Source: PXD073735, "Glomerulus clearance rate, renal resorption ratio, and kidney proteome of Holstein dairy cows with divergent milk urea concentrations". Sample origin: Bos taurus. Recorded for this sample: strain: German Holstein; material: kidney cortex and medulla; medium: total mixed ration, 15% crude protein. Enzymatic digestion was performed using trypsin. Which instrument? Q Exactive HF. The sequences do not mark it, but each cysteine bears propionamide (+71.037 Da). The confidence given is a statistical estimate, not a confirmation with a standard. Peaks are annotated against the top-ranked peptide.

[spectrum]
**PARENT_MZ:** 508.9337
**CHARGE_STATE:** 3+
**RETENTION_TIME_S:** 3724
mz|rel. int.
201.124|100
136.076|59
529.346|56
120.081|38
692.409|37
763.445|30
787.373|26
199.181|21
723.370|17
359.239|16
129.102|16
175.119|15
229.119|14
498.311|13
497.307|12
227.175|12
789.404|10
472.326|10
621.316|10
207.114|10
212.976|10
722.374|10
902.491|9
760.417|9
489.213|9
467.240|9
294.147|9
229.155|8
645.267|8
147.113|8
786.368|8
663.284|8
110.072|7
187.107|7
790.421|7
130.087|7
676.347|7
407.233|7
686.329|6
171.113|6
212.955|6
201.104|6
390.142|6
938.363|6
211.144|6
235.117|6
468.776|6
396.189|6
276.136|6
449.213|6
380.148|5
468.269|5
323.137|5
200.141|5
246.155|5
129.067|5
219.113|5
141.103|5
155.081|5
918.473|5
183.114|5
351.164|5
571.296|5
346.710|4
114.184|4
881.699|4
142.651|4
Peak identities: 175.119: y(1) +R, 246.155: y(2) +A, 359.239: y(3) +L, 472.326: y(4) +L, 529.346: y(5) +G, 692.409: y(6) +Y, 346.710: y(6)^2+, 763.445: y(7) +A, 390.142: b(4), 489.213: b(5) +V, 663.284: b(7) +SS, 645.267: b(7)-H2O, 136.076: immonium Y
Rank 1: SCAGVSSVAYGLLAR [almost certain, 99%]
Mods: only the fixed ones | Monoisotopic mass: 1523.7766 Da | Precursor mass error: +1.7 ppm | Bonds covered: 10 of 14 | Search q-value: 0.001 | Source protein: Glutaryl-CoA dehydrogenase, mitochondrial (GCDH, Q2KHZ9) | Position in protein: 114-128 | Cleavage: one end was not made by the enzyme | Residues the ladder does not order: S1-G4